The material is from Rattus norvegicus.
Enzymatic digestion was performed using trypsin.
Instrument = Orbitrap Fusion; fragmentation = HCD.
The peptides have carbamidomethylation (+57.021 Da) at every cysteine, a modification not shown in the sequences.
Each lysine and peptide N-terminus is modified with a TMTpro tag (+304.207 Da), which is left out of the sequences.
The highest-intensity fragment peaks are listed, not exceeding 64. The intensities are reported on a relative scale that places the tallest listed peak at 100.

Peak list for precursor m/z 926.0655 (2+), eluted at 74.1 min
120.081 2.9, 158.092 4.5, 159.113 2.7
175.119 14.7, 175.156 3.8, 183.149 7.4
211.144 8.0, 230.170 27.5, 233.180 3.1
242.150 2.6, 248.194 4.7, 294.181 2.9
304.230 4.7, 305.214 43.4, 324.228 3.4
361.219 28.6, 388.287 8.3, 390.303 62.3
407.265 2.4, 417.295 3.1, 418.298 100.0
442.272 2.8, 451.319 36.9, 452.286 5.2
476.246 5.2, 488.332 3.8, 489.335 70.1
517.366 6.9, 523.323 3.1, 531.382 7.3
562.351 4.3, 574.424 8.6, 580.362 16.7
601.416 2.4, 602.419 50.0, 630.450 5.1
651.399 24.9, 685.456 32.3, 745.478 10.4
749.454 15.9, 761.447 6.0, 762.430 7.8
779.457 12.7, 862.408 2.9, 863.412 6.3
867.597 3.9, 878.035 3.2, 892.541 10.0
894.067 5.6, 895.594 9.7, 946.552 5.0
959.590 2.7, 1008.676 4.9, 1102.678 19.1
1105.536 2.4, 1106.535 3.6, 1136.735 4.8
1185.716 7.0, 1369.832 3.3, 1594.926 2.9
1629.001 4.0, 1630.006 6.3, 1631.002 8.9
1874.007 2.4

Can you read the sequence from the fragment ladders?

The precursor at m/z 926.0655 with charge 2+ has a neutral mass of 1850.116 Da.

y series (read from the C-terminus; start 19.018, water plus a proton):
y1 451.319: +432.301 = K(+304.21)
y2 580.362: +129.043 = E
y3 651.399: +71.037 = A
y4 779.457: +128.058 = Q
y5 892.541: +113.084 = L/I
y7 1102.678: +210.137 = possibly L/I + P
Final y -> MH+: 748.45 = a gap, left open

Start at 1.007 (a proton) and follow the b series from the N-terminus:
b1 418.298: +417.291 = L/I with the terminal +304.21
b2 489.335: +71.037 = A
b3 602.419: +113.084 = L/I
b4 749.454: +147.035 = M(+15.99)
b6 959.590: +210.136 = possibly L/I + P

Result: LALM[Oxidation][210.136]LQAEK, incomplete where a mass is shown. I and L are not distinguished.

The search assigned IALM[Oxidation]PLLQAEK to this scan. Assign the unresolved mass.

PL weighs 210.137, for the gap of 210.136.
Peptide mass: 1850.120 Da (calculated).

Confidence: 99%
Annotation: int PL-CO (183.149); int PL (211.144); int LQ (242.150); tag ion (305.214); int PLL (324.228); a1+ (390.303); b1+ (418.298); y1+ (451.319); int PLLQ (452.286); b2+ (489.335); int PLLQA (523.323); y2-H2O+ (562.351); a3+ (574.424); y2+ (580.362); b3+ (602.419); y3+ (651.399); b4-CH4SO+ (685.456); b4+ (749.454); y4-H2O+ (761.447); y4-NH3+ (762.430); y4+ (779.457); y5+ (892.541); parent-CH4SO++ (894.067); b6-CH4SO+ (895.594); b6+ (959.590); b7-CH4SO+ (1008.676); y7+ (1102.678); b8-CH4SO+ (1136.735); y8-CH4SO+ (1185.716); y10-CH4SO+ (1369.832)